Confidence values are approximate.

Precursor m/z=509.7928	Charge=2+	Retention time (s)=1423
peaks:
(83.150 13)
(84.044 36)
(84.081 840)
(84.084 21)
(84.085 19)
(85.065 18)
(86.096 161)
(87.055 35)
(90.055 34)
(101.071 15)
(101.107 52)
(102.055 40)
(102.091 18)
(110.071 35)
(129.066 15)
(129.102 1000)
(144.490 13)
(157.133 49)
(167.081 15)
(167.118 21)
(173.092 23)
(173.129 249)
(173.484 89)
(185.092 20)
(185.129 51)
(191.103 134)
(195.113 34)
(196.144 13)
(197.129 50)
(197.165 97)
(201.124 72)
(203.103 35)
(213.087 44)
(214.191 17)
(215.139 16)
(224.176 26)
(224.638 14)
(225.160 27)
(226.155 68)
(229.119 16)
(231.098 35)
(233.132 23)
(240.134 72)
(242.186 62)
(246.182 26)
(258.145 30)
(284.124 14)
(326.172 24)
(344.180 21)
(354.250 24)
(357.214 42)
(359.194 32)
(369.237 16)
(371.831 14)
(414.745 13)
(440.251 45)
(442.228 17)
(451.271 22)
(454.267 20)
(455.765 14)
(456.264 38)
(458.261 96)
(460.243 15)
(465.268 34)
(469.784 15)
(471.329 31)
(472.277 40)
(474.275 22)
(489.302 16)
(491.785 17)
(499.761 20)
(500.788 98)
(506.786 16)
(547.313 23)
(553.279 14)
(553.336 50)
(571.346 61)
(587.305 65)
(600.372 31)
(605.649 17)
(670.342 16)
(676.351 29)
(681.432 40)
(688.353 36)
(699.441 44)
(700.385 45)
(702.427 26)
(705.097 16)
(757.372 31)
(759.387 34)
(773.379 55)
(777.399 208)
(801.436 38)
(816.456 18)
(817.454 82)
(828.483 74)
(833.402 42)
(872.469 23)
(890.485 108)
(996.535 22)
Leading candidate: KLTEKVETA [0.99]
Molecular formula: C44H79N11O16 | Theoretical neutral mass: 1017.5706 Da | Mass error: +0.4 ppm | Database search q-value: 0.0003 | Order not shown by the fragments: none
Assigned peaks:
90.06,y1
191.10,y2
547.31,y5
676.35,y6
777.40,y7
890.49,y8
242.19,b2
472.28,b4
600.37,b5
699.44,b6
828.48,b7
414.75,b7++
465.27,b8++
173.09,y2-H2O
759.39,y7-H2O
872.47,y8-H2O
224.18,b2-H2O
225.16,b2-NH3
454.27,b4-H2O
681.43,b6-H2O
456.26,b8-H2O++
101.11,a1
214.19,a2
500.79,prec-H2O++
326.17,internal-LTE-H2O
344.18,internal-LTE
357.21,internal-EKV
359.19,internal-TEK
458.26,internal-TEKV
84.04,Imm-E-H2O
84.08,Imm-K-NH3
86.10,Imm-L/I
102.06,Imm-E

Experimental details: Sample origin: Homo sapiens. Keep in mind that nobody digested this sample with a protease before measuring it. The measurements used Orbitrap Fusion as the mass spectrometer and HCD for fragmentation.